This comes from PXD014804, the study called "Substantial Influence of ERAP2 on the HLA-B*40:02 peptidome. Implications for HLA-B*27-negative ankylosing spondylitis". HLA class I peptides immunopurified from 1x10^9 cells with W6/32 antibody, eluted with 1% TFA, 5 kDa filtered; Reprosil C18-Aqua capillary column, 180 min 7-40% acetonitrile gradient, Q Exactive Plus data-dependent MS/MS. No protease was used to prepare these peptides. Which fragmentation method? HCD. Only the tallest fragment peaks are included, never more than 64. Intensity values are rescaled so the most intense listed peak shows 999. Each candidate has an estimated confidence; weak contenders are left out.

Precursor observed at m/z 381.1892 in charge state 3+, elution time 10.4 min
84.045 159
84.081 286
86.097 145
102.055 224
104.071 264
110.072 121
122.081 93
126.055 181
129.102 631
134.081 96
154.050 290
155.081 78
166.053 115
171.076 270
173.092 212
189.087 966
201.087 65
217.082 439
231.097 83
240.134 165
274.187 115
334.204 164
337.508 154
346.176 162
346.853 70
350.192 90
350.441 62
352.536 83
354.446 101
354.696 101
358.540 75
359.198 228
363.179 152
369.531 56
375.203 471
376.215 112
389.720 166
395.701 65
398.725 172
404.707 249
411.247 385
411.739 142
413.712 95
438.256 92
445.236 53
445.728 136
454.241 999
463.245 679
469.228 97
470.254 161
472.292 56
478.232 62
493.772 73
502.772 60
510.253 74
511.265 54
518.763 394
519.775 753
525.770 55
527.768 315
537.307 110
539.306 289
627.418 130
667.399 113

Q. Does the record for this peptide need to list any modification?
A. None to report.

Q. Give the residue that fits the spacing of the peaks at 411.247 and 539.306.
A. For a gap of 128.059, the match is glutamine (Q), with residue mass 128.059.

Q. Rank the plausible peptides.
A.
1. SEEEKQHRV (confidence 90%)

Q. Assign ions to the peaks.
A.
84.045,imm(E-H2O)
84.081,imm(K-NH3)
102.055,imm(E)
110.072,imm(H)
189.087,a2
217.082,b2
274.187,y2
334.204,y5 2+
389.720,y6-H2O 2+
398.725,y6 2+
411.247,y3
454.241,y7-H2O 2+
463.245,y7 2+
518.763,y8-H2O 2+
527.768,y8 2+
539.306,y4
667.399,y5

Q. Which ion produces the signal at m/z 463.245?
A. Ion: y7 2+. m/z: 463.245. Corresponds to the last 7 residues (EEKQHRV), charge 2+.

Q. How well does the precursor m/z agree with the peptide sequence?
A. Error -5.8 ppm vs. calculated m/z 381.1914.

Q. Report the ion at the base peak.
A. The m/z 454.241 peak is y7-H2O 2+, meaning the last 7 residues (EEKQHRV), charge 2+ after loss of water.